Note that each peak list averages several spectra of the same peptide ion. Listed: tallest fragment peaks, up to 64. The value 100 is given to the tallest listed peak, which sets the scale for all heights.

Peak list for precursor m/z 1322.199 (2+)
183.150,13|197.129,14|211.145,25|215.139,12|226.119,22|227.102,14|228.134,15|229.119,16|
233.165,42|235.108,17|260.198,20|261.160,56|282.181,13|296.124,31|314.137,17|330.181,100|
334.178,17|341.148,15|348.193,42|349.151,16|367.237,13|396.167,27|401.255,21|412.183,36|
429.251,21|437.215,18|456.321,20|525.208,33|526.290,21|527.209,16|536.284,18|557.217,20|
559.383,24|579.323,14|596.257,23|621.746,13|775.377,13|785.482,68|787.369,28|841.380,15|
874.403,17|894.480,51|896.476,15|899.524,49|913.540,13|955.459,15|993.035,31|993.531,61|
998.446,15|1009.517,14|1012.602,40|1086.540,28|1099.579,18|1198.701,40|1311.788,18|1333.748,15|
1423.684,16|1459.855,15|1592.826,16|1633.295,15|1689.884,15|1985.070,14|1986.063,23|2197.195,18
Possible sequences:
- LFSVPNPGAADDF(deam)LSVINPESLVIK (confidence 0.99)
Modifications: deamidation on F13
Elemental formula: C122H191N27O38
Explained intensity: 58%
Cleavages seen: 13 of 24
Protein match: Glutamine--tRNA ligase (glnS, P00962)
Taxon: Escherichia coli
Interpreted peaks:
197.129	internal VP
226.119	internal PGA
227.102	internal PE
228.134	internal IN
233.165	a2
235.108	internal FS
260.198	y2
261.160	b2
296.124	internal PES-H2O
314.137	internal PES
330.181	b3-H2O
334.178	internal FSV
341.148	internal NPE
348.193	b3
412.183	internal PGAAD
429.251	b4-H2O
437.215	internal PNPGA
526.290	internal PESLV
527.209	internal PGAADD
559.383	y5
785.482	y7
899.524	y8
993.531	y19^2+
1012.602	y9
1198.701	y11
1311.788	y12
1459.855	y13
1689.884	y15
1986.063	y19
2197.195	y21

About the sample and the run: Derived from Escherichia coli. Note that fragmentation was by HCD.